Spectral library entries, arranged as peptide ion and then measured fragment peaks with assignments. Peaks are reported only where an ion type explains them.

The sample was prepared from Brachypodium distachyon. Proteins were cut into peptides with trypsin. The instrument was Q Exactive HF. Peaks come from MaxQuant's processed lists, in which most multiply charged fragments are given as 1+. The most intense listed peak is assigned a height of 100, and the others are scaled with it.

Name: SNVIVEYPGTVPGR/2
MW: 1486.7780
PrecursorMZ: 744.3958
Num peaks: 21
136.076 11 imm Y
175.119 17 y1
185.165 6 internal-VI-28
202.082 92 b2
213.160 8 internal-VI
254.150 5 internal-VPG
256.129 8 internal-PGT
273.155 8 a3
301.151 94 b3
329.192 36 y3
342.200 5 y7^2
386.241 5 a4
397.209 5 b4-17
414.235 21 b4
513.302 5 b5
666.353 7 y7-17
683.384 100 y7
846.448 43 y8
975.490 62 y9
1074.558 77 y10
1187.640 38 y11
Estimated confidence: 99%

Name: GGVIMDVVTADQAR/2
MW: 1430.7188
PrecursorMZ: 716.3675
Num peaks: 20
175.119 23 y1
186.124 5 a3
213.158 9 internal-VI
214.118 100 b3
217.138 14 internal-IM-28
245.132 6 internal-IM
299.207 28 a4
327.202 35 b4
346.142 5 internal-MDV
360.158 18 internal-IMD
374.214 42 y3
459.226 9 internal-VIMD
489.239 14 y4
560.275 23 y5
573.268 8 b6
661.324 72 y6
760.393 86 y7
859.462 40 y8
974.487 96 y9
1105.526 94 y10
Estimated confidence: 99%